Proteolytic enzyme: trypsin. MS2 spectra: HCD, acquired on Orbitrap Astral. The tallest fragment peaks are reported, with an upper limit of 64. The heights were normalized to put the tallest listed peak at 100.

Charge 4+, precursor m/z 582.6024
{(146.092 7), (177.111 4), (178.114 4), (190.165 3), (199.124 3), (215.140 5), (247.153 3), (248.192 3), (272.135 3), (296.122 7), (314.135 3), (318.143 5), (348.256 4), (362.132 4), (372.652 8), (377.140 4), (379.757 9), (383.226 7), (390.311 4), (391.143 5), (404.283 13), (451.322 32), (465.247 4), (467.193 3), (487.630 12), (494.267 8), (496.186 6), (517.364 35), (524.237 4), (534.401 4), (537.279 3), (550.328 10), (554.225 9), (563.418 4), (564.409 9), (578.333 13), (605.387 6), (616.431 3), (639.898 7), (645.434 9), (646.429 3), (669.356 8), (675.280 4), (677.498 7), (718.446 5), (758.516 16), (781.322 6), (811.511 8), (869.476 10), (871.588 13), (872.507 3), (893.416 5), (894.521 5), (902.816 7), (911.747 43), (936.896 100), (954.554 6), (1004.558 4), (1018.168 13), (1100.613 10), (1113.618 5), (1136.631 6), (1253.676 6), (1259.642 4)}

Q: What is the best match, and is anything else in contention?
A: [TMTpro]-VLQIIPESMFTSLLK[TMTpro]
Reliability: 99%
Also possible: nothing close

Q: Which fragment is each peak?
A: y1 = 451.322, y2 = 564.409, y3 = 677.498, b1 = 404.283, b2 = 517.364, b3 = 645.434, b4 = 758.516, b5 = 871.588, PES internal = 314.135